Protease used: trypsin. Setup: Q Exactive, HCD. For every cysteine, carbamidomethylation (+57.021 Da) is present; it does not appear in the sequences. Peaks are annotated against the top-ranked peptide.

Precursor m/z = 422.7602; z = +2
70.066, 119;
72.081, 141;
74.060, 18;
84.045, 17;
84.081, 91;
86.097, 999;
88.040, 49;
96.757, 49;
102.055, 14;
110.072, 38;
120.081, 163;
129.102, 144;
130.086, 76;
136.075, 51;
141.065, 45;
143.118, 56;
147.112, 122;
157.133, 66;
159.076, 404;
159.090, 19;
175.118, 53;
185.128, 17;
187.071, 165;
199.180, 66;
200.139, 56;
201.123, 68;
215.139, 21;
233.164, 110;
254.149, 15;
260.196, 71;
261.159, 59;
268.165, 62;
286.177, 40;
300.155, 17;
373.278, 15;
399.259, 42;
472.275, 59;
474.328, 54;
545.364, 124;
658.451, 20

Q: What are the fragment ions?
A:
mz,ion
74.060,imm T
84.081,imm K-NH3
86.097,imm L/I
88.040,a1
129.102,y1-H2O
130.086,y1-NH3
147.112,y1
157.133,AL-CO internal
159.076,a2
185.128,AL internal
187.071,b2
215.139,TI internal
260.196,y2
268.165,LAT-H2O internal
286.177,LAT internal
300.155,b3
373.278,y3
399.259,LATI internal
474.328,y4
545.364,y5
658.451,y6

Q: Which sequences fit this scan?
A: DALATIIK
ID confidence: 99%
Also possible: none

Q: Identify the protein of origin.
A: Uncharacterized protein (TRIADDRAFT_63161, B3RI56, Trichoplax adhaerens), residues 20 to 27.

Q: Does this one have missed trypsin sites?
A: None were missed.

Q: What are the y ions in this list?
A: y1, y2, y3, y4, y5 and y6.

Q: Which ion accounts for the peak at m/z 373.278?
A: m/z 373.278 is due to y3, that is, the last 3 residues (IIK), charge 1+.